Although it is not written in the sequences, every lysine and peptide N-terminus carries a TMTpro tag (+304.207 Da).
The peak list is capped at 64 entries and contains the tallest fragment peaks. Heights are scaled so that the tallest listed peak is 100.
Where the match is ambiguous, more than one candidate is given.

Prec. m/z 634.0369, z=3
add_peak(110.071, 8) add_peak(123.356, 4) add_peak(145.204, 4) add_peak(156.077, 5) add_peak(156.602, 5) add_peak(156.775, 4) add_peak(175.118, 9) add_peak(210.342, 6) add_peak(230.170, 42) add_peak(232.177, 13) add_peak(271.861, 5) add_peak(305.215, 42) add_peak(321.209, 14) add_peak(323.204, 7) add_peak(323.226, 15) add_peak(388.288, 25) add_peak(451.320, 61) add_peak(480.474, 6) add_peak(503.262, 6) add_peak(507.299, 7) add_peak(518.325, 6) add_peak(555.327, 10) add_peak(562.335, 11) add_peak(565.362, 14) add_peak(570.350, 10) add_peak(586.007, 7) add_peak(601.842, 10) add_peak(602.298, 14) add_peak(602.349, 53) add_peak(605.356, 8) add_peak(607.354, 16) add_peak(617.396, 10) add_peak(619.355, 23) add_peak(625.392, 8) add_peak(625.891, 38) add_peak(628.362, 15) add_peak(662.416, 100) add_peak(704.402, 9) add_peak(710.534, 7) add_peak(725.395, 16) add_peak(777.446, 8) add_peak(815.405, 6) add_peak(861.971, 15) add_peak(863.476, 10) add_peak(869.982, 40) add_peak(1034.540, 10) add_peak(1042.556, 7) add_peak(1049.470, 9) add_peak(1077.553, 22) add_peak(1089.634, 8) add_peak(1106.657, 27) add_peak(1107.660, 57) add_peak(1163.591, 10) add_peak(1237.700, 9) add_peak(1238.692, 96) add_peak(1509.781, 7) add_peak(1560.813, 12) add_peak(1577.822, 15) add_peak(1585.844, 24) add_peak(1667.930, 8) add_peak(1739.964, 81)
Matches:
* KEQEDPNK, 99%
Mods: only the fixed ones | Molecular formula: C64[13C]21H141N15[15N]6O26 | Calculated mass: 1899.0883 Da | Bonds covered: 6 of 7 | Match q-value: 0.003 | Source protein: Disheveled-associated activator of morphogenesis 2 (Daam2, Q80U19) | Protein positions: 86-93 | Taxon: Mus musculus | Stretches of unproven order: Q3-E4
Fragment annotation: 662.416 -> y3 | 1238.692 -> b5 | 451.320 -> y1 | 305.215 -> tag ion | 725.395 -> b7^2 | 628.362 -> precursor-NH3^3 | 565.362 -> y2 | 562.335 -> b4^2 | 1034.540 -> y6 | 1163.591 -> y7 | 777.446 -> y4

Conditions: organism=Mus musculus. Recorded for this sample: strain: C57BL/6J; genotype: wild type; mixed in run: ages 6, 15, 24 and 30 months. The digesting enzyme was trypsin. Recorded on Orbitrap Fusion Lumos.